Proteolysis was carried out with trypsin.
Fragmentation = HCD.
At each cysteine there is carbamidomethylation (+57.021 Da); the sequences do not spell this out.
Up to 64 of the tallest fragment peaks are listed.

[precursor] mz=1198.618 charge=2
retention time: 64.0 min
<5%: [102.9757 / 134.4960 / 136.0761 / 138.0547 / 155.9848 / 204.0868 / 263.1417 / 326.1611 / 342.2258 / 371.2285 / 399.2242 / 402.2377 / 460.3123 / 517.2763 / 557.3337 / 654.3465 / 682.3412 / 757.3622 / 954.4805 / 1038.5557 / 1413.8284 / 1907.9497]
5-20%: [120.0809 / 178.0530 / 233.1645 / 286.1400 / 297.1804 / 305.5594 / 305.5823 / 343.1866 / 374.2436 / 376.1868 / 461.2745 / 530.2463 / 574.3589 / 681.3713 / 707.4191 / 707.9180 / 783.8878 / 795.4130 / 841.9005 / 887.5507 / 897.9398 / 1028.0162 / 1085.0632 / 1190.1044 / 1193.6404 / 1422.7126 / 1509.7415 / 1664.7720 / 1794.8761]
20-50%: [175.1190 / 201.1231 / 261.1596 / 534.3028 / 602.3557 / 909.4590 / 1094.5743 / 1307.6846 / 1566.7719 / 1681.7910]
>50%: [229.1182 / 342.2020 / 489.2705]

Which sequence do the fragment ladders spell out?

Precursor: m/z 1198.618; charge: 2+; neutral mass: 2395.221 Da.

Starting from water plus a proton (19.018), the y series reads from the C-terminus:
y1 175.1190: +156.1012 = R
y? 534.3028: +359.1838 = an unassigned stretch
y? 681.3713: +147.0685 = F
y? 795.4130: +114.0417 = N
y? 909.4590: +114.0460 = N
y? 1094.5743: +185.1153 = maybe G + K; order not shown
y? 1193.6404: +99.0661 = V
y? 1307.6846: +114.0442 = N
y? 1422.7126: +115.0280 = D
y? 1509.7415: +87.0289 = S
y? 1566.7719: +57.0304 = G
y? 1681.7910: +115.0191 = D
y? 1794.8761: +113.0851 = L/I
y? 1907.9497: +113.0736 = L/I
Interval from the last y ion to the full peptide (MH+): 488.28 = an unassigned stretch

Beginning at a proton (1.007), read the b ions from the N-terminus:
b2 229.1182: +228.1109 = maybe D + L/I, or E + V, or M + P; order not shown
b3 342.2020: +113.0838 = L/I
b4 489.2705: +147.0685 = F
b5 602.3557: +113.0852 = L/I

Partial sequence: [228.1109]LFLLDGSDNV[185.1153]NNF[359.1838]R. Read L as L or I.

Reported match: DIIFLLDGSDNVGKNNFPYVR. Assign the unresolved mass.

DI accounts for the 228.1109 gap (calc. 228.111).
GK accounts for the 185.1153 gap (calc. 185.116).
PYV accounts for the 359.1838 gap (calc. 359.185).
The peptide's calculated mass is 2395.217 Da.

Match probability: 0.99
Fragment assignments:
- y1, 175.1190
- y4, 534.3028
- y5, 681.3713
- y6, 795.4130
- y7, 909.4590
- y9, 1094.5743
- y10, 1193.6404
- y11, 1307.6846
- y11(2+), 654.3465
- y12, 1422.7126
- y13, 1509.7415
- y14, 1566.7719
- y14(2+), 783.8878
- y15, 1681.7910
- y16, 1794.8761
- y16(2+), 897.9398
- y17, 1907.9497
- y17(2+), 954.4805
- y18(2+), 1028.0162
- b2, 229.1182
- b3, 342.2020
- b4, 489.2705
- b5, 602.3557
- y4-NH3, 517.2763
- y15-NH3, 1664.7720
- a2, 201.1231
- a4, 461.2745
- a5, 574.3589
- precursor-NH3(2+), 1190.1044
- internal-IF-CO, 233.1645
- internal-IF, 261.1596
- internal-YV, 263.1417
- internal-LDG, 286.1400
- internal-IIF, 374.2436
- internal-LLDG, 399.2242
- Imm-F, 120.0809
- Imm-Y, 136.0761